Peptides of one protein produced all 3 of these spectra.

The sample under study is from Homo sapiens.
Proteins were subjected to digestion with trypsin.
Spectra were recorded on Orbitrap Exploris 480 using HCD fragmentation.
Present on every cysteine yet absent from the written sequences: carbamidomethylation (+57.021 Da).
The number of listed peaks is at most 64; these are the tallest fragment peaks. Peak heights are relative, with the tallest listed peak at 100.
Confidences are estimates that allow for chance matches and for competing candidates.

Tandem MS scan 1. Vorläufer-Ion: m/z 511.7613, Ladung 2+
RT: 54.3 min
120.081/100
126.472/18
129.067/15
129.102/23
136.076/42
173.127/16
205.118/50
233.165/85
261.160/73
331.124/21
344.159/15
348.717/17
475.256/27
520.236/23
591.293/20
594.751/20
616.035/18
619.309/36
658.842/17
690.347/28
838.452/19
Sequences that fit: {"FLVDSGAQVS": "99%"}
Fragment ions:
  120.081 imm. F
  129.067 GA internal
  205.118 y2
  233.165 a2
  261.160 b2
  331.124 DSGA internal
  344.159 SGAQ internal
  475.256 b4
  619.309 b6
  690.347 b7

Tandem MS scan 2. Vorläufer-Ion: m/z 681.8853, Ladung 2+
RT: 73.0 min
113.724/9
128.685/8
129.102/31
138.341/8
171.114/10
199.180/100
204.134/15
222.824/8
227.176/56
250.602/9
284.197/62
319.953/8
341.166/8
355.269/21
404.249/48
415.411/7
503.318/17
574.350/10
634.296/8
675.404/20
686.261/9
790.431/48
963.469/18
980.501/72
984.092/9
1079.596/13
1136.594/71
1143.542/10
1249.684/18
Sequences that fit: {"ILGVW[+3.9949]DTAVSLGK": "90%"}
Fragment ions:
  129.102 y1-18
  171.114 LG internal
  199.180 a2
  204.134 y2
  227.176 b2
  284.197 b3
  404.249 y4
  503.318 y5
  574.350 y6
  675.404 y7
  790.431 y8
  963.469 y9-17
  980.501 y9
  1136.594 y11
  1249.684 y12

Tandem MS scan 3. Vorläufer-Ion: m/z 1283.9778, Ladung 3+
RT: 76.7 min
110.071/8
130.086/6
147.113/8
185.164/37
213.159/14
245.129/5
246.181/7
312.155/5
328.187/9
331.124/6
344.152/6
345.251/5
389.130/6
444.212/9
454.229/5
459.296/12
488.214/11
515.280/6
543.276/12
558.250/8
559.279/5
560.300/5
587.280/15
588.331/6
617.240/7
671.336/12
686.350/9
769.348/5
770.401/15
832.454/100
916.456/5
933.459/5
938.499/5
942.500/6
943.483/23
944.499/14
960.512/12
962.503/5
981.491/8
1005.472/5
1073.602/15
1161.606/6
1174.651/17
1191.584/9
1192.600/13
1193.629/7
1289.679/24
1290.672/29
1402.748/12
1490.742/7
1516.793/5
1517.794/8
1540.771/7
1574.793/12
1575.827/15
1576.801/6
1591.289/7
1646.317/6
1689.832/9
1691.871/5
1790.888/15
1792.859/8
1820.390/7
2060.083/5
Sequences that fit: {"LVDSGAQVSVVHPNLWEEVTDGDLDTLQPFENVVK": "99%"}
Fragment ions:
  110.071 imm. H
  130.086 y1-17
  147.113 y1
  185.164 a2
  213.159 b2
  245.129 PF internal
  246.181 y2
  328.187 b3
  331.124 DSGA internal
  345.251 y3
  389.130 TDGD internal
  454.229 b5-18
  459.296 y4
  488.214 PFEN internal
  515.280 a6
  543.276 b6
  587.280 PFENV internal
  588.331 y5
  671.336 b7
  686.350 PFENVV internal
  769.348 PNLWEE internal
  770.401 b8
  832.454 y7
  916.456 b17(2+)
  938.499 b10-18
  942.500 y8-18
  943.483 y8-17
  960.512 y8
  1073.602 y9
  1174.651 y10
  1289.679 b13
  1290.672 b13 M+1
  1402.748 y12
  1516.793 b15
  1517.794 y13
  1540.771 y27(2+)
  1574.793 y14
  1689.832 y15
  1790.888 y16
  2060.083 b19

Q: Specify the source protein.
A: Retroviral-like aspartic protease 1 (ASPRV1, Q53RT3).

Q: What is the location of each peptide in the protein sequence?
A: FLVDSGAQVS (209-218), LVDSGAQVSVVHPNLWEEVTDGDLDTLQPFENVVK (210-244), ILGVWDTAVSLGK (253-265).

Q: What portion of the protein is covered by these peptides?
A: 14%, that is 49 of 343 residues.